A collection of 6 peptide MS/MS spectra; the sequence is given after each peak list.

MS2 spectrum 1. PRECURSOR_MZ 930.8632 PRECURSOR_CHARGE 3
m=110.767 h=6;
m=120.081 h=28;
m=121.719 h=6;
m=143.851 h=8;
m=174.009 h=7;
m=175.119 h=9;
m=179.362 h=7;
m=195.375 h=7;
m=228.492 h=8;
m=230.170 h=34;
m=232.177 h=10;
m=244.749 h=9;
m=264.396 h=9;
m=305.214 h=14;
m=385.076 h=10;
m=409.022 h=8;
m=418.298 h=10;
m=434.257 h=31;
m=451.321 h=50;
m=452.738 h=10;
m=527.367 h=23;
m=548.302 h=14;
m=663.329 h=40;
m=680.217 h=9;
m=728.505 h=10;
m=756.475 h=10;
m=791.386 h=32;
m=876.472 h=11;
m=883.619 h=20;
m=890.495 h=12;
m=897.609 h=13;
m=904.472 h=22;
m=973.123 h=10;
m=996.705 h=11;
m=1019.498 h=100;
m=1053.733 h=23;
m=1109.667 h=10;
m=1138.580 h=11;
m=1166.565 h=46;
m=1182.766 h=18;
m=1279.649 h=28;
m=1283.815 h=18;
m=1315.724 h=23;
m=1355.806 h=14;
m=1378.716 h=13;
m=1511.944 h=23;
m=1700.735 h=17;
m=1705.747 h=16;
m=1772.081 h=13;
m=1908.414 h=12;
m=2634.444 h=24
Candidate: (+304.21)-ENDQLDFIVETEGLK(+304.21)K(+304.21) (prob. 99%)
PTMs: a TMTpro tag on the N-terminus, a TMTpro tag on K15 and a TMTpro tag on K16 | Mass error: +1.6 ppm | Share of listed intensity explained: 63% | Observed mass: 2789.568 Da | Order taken from the database: none
Fragment annotation:
m=110.767 h=6 "?";
m=120.081 h=28 "F immonium";
m=121.719 h=6 "?";
m=143.851 h=8 "?";
m=174.009 h=7 "?";
m=175.119 h=9 "?";
m=179.362 h=7 "?";
m=195.375 h=7 "?";
m=228.492 h=8 "?";
m=230.170 h=34 "?";
m=232.177 h=10 "?";
m=244.749 h=9 "?";
m=264.396 h=9 "?";
m=305.214 h=14 "cleaved tag";
m=385.076 h=10 "?";
m=409.022 h=8 "?";
m=418.298 h=10 "?";
m=434.257 h=31 "b1";
m=451.321 h=50 "y1";
m=452.738 h=10 "?";
m=527.367 h=23 "y4^2";
m=548.302 h=14 "b2";
m=663.329 h=40 "b3";
m=680.217 h=9 "?";
m=728.505 h=10 "?";
m=756.475 h=10 "y8^2";
m=791.386 h=32 "b4";
m=876.472 h=11 "a5";
m=883.619 h=20 "y2";
m=890.495 h=12 "?";
m=897.609 h=13 "?";
m=904.472 h=22 "b5";
m=973.123 h=10 "?";
m=996.705 h=11 "y3";
m=1019.498 h=100 "b6";
m=1053.733 h=23 "y4";
m=1109.667 h=10 "?";
m=1138.580 h=11 "?";
m=1166.565 h=46 "b7";
m=1182.766 h=18 "y5";
m=1279.649 h=28 "b8";
m=1283.815 h=18 "y6";
m=1315.724 h=23 "?";
m=1355.806 h=14 "?";
m=1378.716 h=13 "b9";
m=1511.944 h=23 "y8";
m=1700.735 h=17 "?";
m=1705.747 h=16 "?";
m=1772.081 h=13 "y10";
m=1908.414 h=12 "?";
m=2634.444 h=24 "?"

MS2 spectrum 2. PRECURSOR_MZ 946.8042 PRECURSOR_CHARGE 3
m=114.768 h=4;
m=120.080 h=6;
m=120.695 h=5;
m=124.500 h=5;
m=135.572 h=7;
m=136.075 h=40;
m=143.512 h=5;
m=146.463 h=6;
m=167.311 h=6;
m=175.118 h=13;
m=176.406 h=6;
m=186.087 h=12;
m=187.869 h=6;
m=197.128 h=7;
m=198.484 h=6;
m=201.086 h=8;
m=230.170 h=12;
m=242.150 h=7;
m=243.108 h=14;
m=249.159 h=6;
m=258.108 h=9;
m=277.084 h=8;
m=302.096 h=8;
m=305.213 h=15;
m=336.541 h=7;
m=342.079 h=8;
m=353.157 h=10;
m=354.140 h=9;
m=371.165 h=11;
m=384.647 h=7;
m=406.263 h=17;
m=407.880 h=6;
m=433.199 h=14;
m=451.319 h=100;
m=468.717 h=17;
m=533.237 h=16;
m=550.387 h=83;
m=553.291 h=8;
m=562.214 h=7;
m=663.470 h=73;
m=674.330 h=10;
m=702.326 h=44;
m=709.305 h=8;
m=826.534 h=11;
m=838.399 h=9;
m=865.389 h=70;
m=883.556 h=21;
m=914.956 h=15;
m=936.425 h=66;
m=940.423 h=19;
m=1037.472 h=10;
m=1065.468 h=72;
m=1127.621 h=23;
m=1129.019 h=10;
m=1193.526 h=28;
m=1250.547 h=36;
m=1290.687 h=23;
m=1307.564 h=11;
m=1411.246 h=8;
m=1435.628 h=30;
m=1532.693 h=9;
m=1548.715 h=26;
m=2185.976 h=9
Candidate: [+304.2071]-TC[+45.9877]FYAEQGGQIYDEGYLVK[+304.2071] (prob. 90%)
Observed mass: 2837.391 Da
Fragment annotation:
m=114.768 h=4 "?";
m=120.080 h=6 "F immonium";
m=120.695 h=5 "?";
m=124.500 h=5 "?";
m=135.572 h=7 "?";
m=136.075 h=40 "Y immonium";
m=143.512 h=5 "?";
m=146.463 h=6 "?";
m=167.311 h=6 "?";
m=175.118 h=13 "?";
m=176.406 h=6 "?";
m=186.087 h=12 "QG internal";
m=187.869 h=6 "?";
m=197.128 h=7 "?";
m=198.484 h=6 "?";
m=201.086 h=8 "AE internal";
m=230.170 h=12 "?";
m=242.150 h=7 "QI internal";
m=243.108 h=14 "QGG internal";
m=249.159 h=6 "?";
m=258.108 h=9 "EQ internal";
m=277.084 h=8 "?";
m=302.096 h=8 "DEG internal";
m=305.213 h=15 "cleaved tag";
m=336.541 h=7 "?";
m=342.079 h=8 "?";
m=353.157 h=10 "?";
m=354.140 h=9 "?";
m=371.165 h=11 "QGGQ internal";
m=384.647 h=7 "?";
m=406.263 h=17 "b1";
m=407.880 h=6 "?";
m=433.199 h=14 "?";
m=451.319 h=100 "y1";
m=468.717 h=17 "?";
m=533.237 h=16 "?";
m=550.387 h=83 "y2";
m=553.291 h=8 "?";
m=562.214 h=7 "?";
m=663.470 h=73 "y3";
m=674.330 h=10 "a3";
m=702.326 h=44 "b3";
m=709.305 h=8 "?";
m=826.534 h=11 "y4";
m=838.399 h=9 "?";
m=865.389 h=70 "b4";
m=883.556 h=21 "y5";
m=914.956 h=15 "?";
m=936.425 h=66 "b5";
m=940.423 h=19 "?";
m=1037.472 h=10 "a6";
m=1065.468 h=72 "b6";
m=1127.621 h=23 "y7";
m=1129.019 h=10 "?";
m=1193.526 h=28 "b7";
m=1250.547 h=36 "b8";
m=1290.687 h=23 "y8";
m=1307.564 h=11 "b9";
m=1411.246 h=8 "?";
m=1435.628 h=30 "b10";
m=1532.693 h=9 "?";
m=1548.715 h=26 "b11";
m=2185.976 h=9 "?"

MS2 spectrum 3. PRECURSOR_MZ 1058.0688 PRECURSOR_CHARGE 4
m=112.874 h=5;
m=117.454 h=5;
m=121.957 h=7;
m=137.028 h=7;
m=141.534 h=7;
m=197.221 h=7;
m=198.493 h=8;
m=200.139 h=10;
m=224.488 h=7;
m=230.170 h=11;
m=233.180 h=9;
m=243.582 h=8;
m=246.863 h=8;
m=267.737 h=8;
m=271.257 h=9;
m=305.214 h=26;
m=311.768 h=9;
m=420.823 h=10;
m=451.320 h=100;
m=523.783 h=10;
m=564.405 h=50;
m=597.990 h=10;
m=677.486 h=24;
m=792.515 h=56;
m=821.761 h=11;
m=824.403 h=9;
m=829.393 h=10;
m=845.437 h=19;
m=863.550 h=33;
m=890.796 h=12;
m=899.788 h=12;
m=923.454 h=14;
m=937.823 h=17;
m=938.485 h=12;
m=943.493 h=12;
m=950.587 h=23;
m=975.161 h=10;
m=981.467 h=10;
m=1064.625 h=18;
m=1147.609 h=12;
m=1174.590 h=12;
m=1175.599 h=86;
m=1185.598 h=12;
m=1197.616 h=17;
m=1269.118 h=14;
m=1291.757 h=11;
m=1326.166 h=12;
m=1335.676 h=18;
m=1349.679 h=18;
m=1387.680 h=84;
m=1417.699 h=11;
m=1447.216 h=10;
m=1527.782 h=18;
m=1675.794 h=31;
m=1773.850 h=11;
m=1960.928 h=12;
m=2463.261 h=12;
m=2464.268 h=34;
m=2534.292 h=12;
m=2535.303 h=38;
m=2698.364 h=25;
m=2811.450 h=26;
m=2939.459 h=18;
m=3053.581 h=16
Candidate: (+304.21)-QREEQAEPDGTEVADK(+304.21)AAYLQNLNSADLLK(+304.21) (prob. 99%)
PTMs: a TMTpro tag on the N-terminus, a TMTpro tag on K16 and a TMTpro tag on K30 | Mass error: +0.7 ppm | Share of listed intensity explained: 54% | Observed mass: 4228.246 Da | Order taken from the database: Q1-A6, P8-D9, G10-V13, A14-A17, L20-Q21, N22-L23
Fragment annotation:
m=112.874 h=5 "?";
m=117.454 h=5 "?";
m=121.957 h=7 "?";
m=137.028 h=7 "?";
m=141.534 h=7 "?";
m=197.221 h=7 "?";
m=198.493 h=8 "?";
m=200.139 h=10 "?";
m=224.488 h=7 "?";
m=230.170 h=11 "?";
m=233.180 h=9 "?";
m=243.582 h=8 "?";
m=246.863 h=8 "?";
m=267.737 h=8 "?";
m=271.257 h=9 "?";
m=305.214 h=26 "cleaved tag";
m=311.768 h=9 "?";
m=420.823 h=10 "?";
m=451.320 h=100 "y1";
m=523.783 h=10 "b6^2";
m=564.405 h=50 "y2";
m=597.990 h=10 "?";
m=677.486 h=24 "y3";
m=792.515 h=56 "y4";
m=821.761 h=11 "b17^3";
m=824.403 h=9 "?";
m=829.393 h=10 "b12-NH3^2";
m=845.437 h=19 "b18^3";
m=863.550 h=33 "y5";
m=890.796 h=12 "?";
m=899.788 h=12 "b19^3";
m=923.454 h=14 "?";
m=937.823 h=17 "?";
m=938.485 h=12 "?";
m=943.493 h=12 "?";
m=950.587 h=23 "y6";
m=975.161 h=10 "?";
m=981.467 h=10 "?";
m=1064.625 h=18 "y7";
m=1147.609 h=12 "a7";
m=1174.590 h=12 "?";
m=1175.599 h=86 "b7";
m=1185.598 h=12 "?";
m=1197.616 h=17 "?";
m=1269.118 h=14 "?";
m=1291.757 h=11 "y9";
m=1326.166 h=12 "?";
m=1335.676 h=18 "?";
m=1349.679 h=18 "?";
m=1387.680 h=84 "b9";
m=1417.699 h=11 "?";
m=1447.216 h=10 "?";
m=1527.782 h=18 "?";
m=1675.794 h=31 "?";
m=1773.850 h=11 "b13";
m=1960.928 h=12 "?";
m=2463.261 h=12 "b17";
m=2464.268 h=34 "b17 13C";
m=2534.292 h=12 "b18";
m=2535.303 h=38 "?";
m=2698.364 h=25 "?";
m=2811.450 h=26 "?";
m=2939.459 h=18 "?";
m=3053.581 h=16 "?"

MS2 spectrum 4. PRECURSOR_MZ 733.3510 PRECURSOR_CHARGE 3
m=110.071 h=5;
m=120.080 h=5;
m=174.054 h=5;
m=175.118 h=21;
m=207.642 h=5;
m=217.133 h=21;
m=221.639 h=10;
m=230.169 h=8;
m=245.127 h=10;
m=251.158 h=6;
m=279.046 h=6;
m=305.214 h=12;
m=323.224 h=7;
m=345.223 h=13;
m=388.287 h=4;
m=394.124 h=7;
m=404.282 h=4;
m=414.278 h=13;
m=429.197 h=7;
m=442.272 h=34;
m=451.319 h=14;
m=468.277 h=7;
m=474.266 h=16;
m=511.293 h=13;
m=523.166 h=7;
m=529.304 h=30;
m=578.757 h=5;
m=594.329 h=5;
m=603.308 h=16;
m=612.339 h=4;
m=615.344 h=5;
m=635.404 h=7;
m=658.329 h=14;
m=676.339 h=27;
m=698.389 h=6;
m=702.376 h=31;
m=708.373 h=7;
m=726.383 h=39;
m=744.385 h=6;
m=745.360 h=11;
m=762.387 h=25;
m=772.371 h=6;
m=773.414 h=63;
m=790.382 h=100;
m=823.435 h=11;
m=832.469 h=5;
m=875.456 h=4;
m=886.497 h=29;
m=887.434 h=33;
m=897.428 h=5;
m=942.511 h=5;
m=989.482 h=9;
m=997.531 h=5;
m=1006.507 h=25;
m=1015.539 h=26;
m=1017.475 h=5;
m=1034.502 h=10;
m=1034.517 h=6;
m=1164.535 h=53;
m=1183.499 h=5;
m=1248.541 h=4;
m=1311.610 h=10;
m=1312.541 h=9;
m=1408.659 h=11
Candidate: [+304.2071]-HSM[+15.9949]NPFC[+45.9877]EIAVEEAVR (prob. 90%)
Observed mass: 2197.031 Da
Fragment annotation:
m=110.071 h=5 "H immonium";
m=120.080 h=5 "F immonium";
m=174.054 h=5 "?";
m=175.118 h=21 "y1";
m=207.642 h=5 "?";
m=217.133 h=21 "PF-CO internal";
m=221.639 h=10 "b1^2";
m=230.169 h=8 "?";
m=245.127 h=10 "PF internal";
m=251.158 h=6 "?";
m=279.046 h=6 "C[+45.9877]E internal";
m=305.214 h=12 "cleaved tag";
m=323.224 h=7 "?";
m=345.223 h=13 "y3";
m=388.287 h=4 "?";
m=394.124 h=7 "PFC[+45.9877] internal";
m=404.282 h=4 "?";
m=414.278 h=13 "a1";
m=429.197 h=7 "AVEE internal";
m=442.272 h=34 "b1";
m=451.319 h=14 "?";
m=468.277 h=7 "?";
m=474.266 h=16 "y4";
m=511.293 h=13 "b2-H2O";
m=523.166 h=7 "PFC[+45.9877]E internal";
m=529.304 h=30 "b2";
m=578.757 h=5 "?";
m=594.329 h=5 "?";
m=603.308 h=16 "y5";
m=612.339 h=4 "b3-CH4SO";
m=615.344 h=5 "?";
m=635.404 h=7 "?";
m=658.329 h=14 "b3-H2O";
m=676.339 h=27 "b3";
m=698.389 h=6 "?";
m=702.376 h=31 "y6";
m=708.373 h=7 "?";
m=726.383 h=39 "b4-CH4SO";
m=744.385 h=6 "?";
m=745.360 h=11 "?";
m=762.387 h=25 "a4";
m=772.371 h=6 "b4-H2O";
m=773.414 h=63 "y7";
m=790.382 h=100 "b4";
m=823.435 h=11 "b5-CH4SO";
m=832.469 h=5 "?";
m=875.456 h=4 "?";
m=886.497 h=29 "y8";
m=887.434 h=33 "b5";
m=897.428 h=5 "?";
m=942.511 h=5 "?";
m=989.482 h=9 "?";
m=997.531 h=5 "y9-H2O";
m=1006.507 h=25 "a6";
m=1015.539 h=26 "y9";
m=1017.475 h=5 "b6-NH3";
m=1034.502 h=10 "b6";
m=1034.517 h=6 "?";
m=1164.535 h=53 "y10";
m=1183.499 h=5 "b7";
m=1248.541 h=4 "b8-CH4SO";
m=1311.610 h=10 "y11";
m=1312.541 h=9 "b8";
m=1408.659 h=11 "y12"

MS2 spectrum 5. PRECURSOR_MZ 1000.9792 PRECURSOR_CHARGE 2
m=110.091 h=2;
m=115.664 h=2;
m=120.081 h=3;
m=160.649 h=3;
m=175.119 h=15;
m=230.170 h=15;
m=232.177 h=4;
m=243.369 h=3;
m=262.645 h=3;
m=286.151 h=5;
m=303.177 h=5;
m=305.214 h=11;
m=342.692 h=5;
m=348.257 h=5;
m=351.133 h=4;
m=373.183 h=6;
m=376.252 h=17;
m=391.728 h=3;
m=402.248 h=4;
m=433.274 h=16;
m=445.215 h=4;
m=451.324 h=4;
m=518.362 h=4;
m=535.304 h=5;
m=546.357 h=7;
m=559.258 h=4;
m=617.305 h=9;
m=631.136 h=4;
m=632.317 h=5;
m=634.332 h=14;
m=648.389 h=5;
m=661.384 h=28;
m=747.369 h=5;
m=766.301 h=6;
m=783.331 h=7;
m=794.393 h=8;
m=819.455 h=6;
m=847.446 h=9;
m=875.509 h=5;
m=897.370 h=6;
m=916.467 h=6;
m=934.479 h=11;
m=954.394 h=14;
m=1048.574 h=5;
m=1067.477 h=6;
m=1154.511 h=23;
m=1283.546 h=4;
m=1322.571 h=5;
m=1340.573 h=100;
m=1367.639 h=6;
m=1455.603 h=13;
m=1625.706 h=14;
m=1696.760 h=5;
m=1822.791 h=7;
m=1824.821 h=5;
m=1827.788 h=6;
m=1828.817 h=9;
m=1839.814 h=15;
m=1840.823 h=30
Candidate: [+304.2071]-AGIDGESIGNC[+45.9877]PFSQR (prob. 90%)
Observed mass: 1999.944 Da
Fragment annotation:
m=110.091 h=2 "?";
m=115.664 h=2 "?";
m=120.081 h=3 "F immonium";
m=160.649 h=3 "?";
m=175.119 h=15 "y1";
m=230.170 h=15 "?";
m=232.177 h=4 "?";
m=243.369 h=3 "?";
m=262.645 h=3 "?";
m=286.151 h=5 "y2-NH3";
m=303.177 h=5 "y2";
m=305.214 h=11 "cleaved tag";
m=342.692 h=5 "?";
m=348.257 h=5 "a1";
m=351.133 h=4 "?";
m=373.183 h=6 "y3-NH3";
m=376.252 h=17 "b1";
m=391.728 h=3 "?";
m=402.248 h=4 "?";
m=433.274 h=16 "b2";
m=445.215 h=4 "?";
m=451.324 h=4 "?";
m=518.362 h=4 "a3";
m=535.304 h=5 "?";
m=546.357 h=7 "b3";
m=559.258 h=4 "?";
m=617.305 h=9 "y5-NH3";
m=631.136 h=4 "?";
m=632.317 h=5 "?";
m=634.332 h=14 "y5";
m=648.389 h=5 "?";
m=661.384 h=28 "b4";
m=747.369 h=5 "?";
m=766.301 h=6 "y6-NH3";
m=783.331 h=7 "y6";
m=794.393 h=8 "?";
m=819.455 h=6 "a6";
m=847.446 h=9 "b6";
m=875.509 h=5 "?";
m=897.370 h=6 "y7";
m=916.467 h=6 "b7-H2O";
m=934.479 h=11 "b7";
m=954.394 h=14 "y8";
m=1048.574 h=5 "?";
m=1067.477 h=6 "y9";
m=1154.511 h=23 "y10";
m=1283.546 h=4 "y11";
m=1322.571 h=5 "y12-H2O";
m=1340.573 h=100 "y12";
m=1367.639 h=6 "b11";
m=1455.603 h=13 "y13";
m=1625.706 h=14 "y15";
m=1696.760 h=5 "?";
m=1822.791 h=7 "?";
m=1824.821 h=5 "?";
m=1827.788 h=6 "?";
m=1828.817 h=9 "?";
m=1839.814 h=15 "?";
m=1840.823 h=30 "?"

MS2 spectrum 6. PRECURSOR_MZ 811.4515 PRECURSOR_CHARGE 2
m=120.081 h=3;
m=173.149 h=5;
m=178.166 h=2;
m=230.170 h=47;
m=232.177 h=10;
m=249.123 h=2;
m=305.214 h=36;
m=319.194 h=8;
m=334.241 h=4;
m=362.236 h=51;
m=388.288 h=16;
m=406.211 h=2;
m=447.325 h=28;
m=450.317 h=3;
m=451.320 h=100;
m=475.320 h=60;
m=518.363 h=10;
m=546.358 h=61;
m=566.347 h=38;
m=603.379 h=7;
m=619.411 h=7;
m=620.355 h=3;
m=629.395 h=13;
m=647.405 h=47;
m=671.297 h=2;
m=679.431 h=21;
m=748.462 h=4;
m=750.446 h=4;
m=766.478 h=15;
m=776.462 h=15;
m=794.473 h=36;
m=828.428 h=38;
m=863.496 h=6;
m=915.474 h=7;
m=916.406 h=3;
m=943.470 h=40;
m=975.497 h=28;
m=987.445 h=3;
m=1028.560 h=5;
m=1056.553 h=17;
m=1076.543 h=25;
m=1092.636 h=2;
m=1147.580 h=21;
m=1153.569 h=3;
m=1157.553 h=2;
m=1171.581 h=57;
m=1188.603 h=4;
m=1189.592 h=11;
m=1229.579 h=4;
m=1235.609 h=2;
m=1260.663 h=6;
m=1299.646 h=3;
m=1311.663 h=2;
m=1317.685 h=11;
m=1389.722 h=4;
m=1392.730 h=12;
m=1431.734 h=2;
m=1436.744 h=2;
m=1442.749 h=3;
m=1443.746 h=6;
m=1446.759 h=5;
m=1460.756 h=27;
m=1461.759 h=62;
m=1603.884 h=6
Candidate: [+304.2071]-GLATFC[+45.9877]LDK[+304.2071] (prob. 90%)
Observed mass: 1620.888 Da
Fragment annotation:
m=120.081 h=3 "F immonium";
m=173.149 h=5 "?";
m=178.166 h=2 "?";
m=230.170 h=47 "?";
m=232.177 h=10 "?";
m=249.123 h=2 "TF internal";
m=305.214 h=36 "cleaved tag";
m=319.194 h=8 "?";
m=334.241 h=4 "a1";
m=362.236 h=51 "b1";
m=388.288 h=16 "?";
m=406.211 h=2 "?";
m=447.325 h=28 "a2";
m=450.317 h=3 "?";
m=451.320 h=100 "y1";
m=475.320 h=60 "b2";
m=518.363 h=10 "a3";
m=546.358 h=61 "b3";
m=566.347 h=38 "y2";
m=603.379 h=7 "?";
m=619.411 h=7 "a4";
m=620.355 h=3 "?";
m=629.395 h=13 "b4-H2O";
m=647.405 h=47 "b4";
m=671.297 h=2 "?";
m=679.431 h=21 "y3";
m=748.462 h=4 "?";
m=750.446 h=4 "?";
m=766.478 h=15 "a5";
m=776.462 h=15 "b5-H2O";
m=794.473 h=36 "b5";
m=828.428 h=38 "y4";
m=863.496 h=6 "?";
m=915.474 h=7 "a6";
m=916.406 h=3 "?";
m=943.470 h=40 "b6";
m=975.497 h=28 "y5";
m=987.445 h=3 "?";
m=1028.560 h=5 "a7";
m=1056.553 h=17 "b7";
m=1076.543 h=25 "y6";
m=1092.636 h=2 "?";
m=1147.580 h=21 "y7";
m=1153.569 h=3 "b8-H2O";
m=1157.553 h=2 "?";
m=1171.581 h=57 "b8";
m=1188.603 h=4 "?";
m=1189.592 h=11 "?";
m=1229.579 h=4 "?";
m=1235.609 h=2 "?";
m=1260.663 h=6 "y8";
m=1299.646 h=3 "?";
m=1311.663 h=2 "?";
m=1317.685 h=11 "?";
m=1389.722 h=4 "?";
m=1392.730 h=12 "?";
m=1431.734 h=2 "?";
m=1436.744 h=2 "?";
m=1442.749 h=3 "?";
m=1443.746 h=6 "?";
m=1446.759 h=5 "?";
m=1460.756 h=27 "?";
m=1461.759 h=62 "?";
m=1603.884 h=6 "?"

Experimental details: The analysed material came from Mus musculus. The digest was prepared with trypsin. The mass spectrometer was Orbitrap Fusion Lumos.